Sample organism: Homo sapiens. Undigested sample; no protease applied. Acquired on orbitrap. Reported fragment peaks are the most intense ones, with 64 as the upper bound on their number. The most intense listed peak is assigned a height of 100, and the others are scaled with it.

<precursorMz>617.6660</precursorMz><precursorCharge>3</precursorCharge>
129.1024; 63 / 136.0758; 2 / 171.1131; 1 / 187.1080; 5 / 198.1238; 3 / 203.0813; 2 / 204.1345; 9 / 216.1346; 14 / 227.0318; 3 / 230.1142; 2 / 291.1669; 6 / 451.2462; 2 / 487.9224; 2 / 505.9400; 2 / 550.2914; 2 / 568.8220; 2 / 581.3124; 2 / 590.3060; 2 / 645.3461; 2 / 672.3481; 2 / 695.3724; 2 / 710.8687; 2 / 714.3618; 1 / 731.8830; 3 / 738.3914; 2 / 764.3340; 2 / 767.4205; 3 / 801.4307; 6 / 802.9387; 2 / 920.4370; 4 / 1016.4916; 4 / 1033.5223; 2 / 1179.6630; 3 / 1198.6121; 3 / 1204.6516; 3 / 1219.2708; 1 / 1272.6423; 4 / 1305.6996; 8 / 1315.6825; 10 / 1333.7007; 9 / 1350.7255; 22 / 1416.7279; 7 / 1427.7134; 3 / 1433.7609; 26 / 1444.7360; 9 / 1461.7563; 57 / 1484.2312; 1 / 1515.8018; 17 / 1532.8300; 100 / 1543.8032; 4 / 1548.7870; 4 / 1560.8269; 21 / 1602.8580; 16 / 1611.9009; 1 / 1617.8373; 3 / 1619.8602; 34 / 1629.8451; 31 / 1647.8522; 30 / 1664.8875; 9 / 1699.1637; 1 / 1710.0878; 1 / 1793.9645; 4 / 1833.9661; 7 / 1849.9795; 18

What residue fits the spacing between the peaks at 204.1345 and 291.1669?
The peaks are 87.0324 apart, matching serine (S) with residue mass 87.0320.

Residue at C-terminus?
Glycine (G).

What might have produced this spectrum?
NSNRYERLKATQVSKG
Confidence in the match: 99%

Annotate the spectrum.
mz,ion
1532.8300,a13
1461.7563,b12
1619.8602,a14
1629.8451,b14-H2O
1647.8522,b14
1433.7609,a12
1560.8269,b13
1315.6825,b11-H2O
204.1345,y2
1333.7007,b11
1444.7360,b12-NH3
1305.6996,a11
291.1669,y3
187.1080,y2-NH3
1543.8032,b13-NH3
920.4370,b7
1016.4916,b8-NH3
1033.5223,b8
764.3340,b6
581.3124,b9++
136.0758,imm(Y)

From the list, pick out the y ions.
y2 and y3.

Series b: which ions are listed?
b6, b7, b8, b9, b11, b12, b13 and b14.

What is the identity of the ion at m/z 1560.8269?
The signal at m/z 1560.8269 is annotated b13: the first 13 residues (NSNRYERLKATQV), charge 1+.

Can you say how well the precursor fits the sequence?
The error is +0.2 ppm relative to the theoretical m/z of 617.6659.